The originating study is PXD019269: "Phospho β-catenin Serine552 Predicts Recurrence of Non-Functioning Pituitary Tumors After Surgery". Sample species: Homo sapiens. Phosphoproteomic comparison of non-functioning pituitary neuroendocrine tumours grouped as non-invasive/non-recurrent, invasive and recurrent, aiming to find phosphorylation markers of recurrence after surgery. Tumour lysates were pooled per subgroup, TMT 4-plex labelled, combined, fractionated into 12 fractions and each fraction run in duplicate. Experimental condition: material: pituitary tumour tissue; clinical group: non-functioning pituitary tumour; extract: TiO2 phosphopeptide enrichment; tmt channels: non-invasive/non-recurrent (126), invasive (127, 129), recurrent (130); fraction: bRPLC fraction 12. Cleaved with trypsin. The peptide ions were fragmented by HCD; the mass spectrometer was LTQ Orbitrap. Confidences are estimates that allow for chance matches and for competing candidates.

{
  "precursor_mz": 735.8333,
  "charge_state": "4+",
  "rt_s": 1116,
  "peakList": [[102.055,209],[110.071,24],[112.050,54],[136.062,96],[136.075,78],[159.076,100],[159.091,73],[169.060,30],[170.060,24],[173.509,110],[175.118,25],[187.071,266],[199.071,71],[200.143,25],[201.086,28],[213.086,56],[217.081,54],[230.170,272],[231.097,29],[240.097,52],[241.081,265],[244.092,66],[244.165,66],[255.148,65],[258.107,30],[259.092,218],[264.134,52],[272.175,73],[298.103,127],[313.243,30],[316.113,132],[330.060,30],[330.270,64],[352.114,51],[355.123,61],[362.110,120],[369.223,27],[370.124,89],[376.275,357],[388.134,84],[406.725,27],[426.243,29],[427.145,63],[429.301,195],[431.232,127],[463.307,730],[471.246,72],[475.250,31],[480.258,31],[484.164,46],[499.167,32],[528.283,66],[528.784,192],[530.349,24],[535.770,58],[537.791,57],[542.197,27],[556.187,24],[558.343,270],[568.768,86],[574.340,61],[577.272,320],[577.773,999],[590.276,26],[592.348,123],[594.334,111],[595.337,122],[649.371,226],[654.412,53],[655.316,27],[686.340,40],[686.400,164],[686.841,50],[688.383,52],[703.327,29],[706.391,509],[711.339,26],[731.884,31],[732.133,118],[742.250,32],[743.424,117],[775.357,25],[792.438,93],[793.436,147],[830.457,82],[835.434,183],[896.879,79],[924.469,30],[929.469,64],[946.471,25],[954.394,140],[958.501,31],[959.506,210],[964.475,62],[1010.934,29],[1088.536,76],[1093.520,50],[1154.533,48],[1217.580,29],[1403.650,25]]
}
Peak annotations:
376.28  y1
463.31  y2
592.35  y3
649.37  y4
706.39  y5
835.43  y6
964.48  y7
1093.52  y8
429.30  b2
558.34  b3
686.40  b4
743.42  b5
830.46  b6
959.51  b7
480.26  b7++
1088.54  b8
1217.58  b9
1403.65  b11
574.34  y3-H2O
688.38  y5-H2O
946.47  y7-H2O
406.73  b6-H2O++
471.25  b7-H2O++
535.77  b8-H2O++
330.27  a1
530.35  a3
244.09  internal GEG
298.10  internal EEG-H2O
316.11  internal EEG
370.12  internal EEE-H2O
388.13  internal EEE
102.06  imm E
230.17  whole tag
Candidate peptides:
- K[TMT6plex]AEQGSEEEGEGEEEEEEGGESK[TMT6plex] 99%
Modifications: a TMT 6/10/11-plex tag on K1 and a TMT 6/10/11-plex tag on K23
Calculated monoisotopic mass: 2939.3045 Da
Precursor mass error: -0.2 ppm
Bond coverage: 17 of 22
Taxon: Homo sapiens
Observed mass: 2939.304 Da